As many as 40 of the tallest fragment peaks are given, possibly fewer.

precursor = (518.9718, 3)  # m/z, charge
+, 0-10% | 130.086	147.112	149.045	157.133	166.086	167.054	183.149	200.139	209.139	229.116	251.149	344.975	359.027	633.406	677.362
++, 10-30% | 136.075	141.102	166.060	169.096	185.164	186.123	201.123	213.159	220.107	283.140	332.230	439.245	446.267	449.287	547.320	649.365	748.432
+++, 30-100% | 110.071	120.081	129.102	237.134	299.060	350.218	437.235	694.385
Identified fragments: 147.112 y_1; 332.230 y_2; 446.267 y_3; 547.320 y_4; 694.385 y_5; 237.134 b_2; 350.218 b_3; 449.287 b_4; 633.406 b_6; 748.432 b_7; 129.102 y_1-H2O; 130.086 y_1-NH3; 677.362 y_5-NH3; 209.139 a_2; 185.164 int LV-CO; 201.123 int ID-CO; 213.159 int LV; 229.116 int ID; 251.149 int HL; 110.071 immonium H; 120.081 immonium F
Suggested sequence: VHLVAIDIFTNK[Carbamidomethyl]K (prob. 90%)
Modifications: carbamidomethylation on K12; Chemical formula: C72H119N19O19; Calculated mass: 1553.8930 Da; Precursor error: +0.4 ppm; Intensity explained: 63%; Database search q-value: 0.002; Source protein: Eukaryotic translation initiation factor 5A (DASC09_046330, A0AAV5QQV7); Protein positions: 57-69; Observed mass: 1553.894 Da

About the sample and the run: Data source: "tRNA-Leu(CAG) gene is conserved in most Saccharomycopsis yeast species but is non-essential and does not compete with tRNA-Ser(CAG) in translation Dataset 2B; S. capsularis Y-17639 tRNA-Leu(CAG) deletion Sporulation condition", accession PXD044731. Sample source (organism): Saccharomycopsis capsularis. Enzyme used for proteolysis: trypsin. The instrument was Q Exactive. Fragment peaks have been charge-reduced to 1+ wherever their charge could be determined.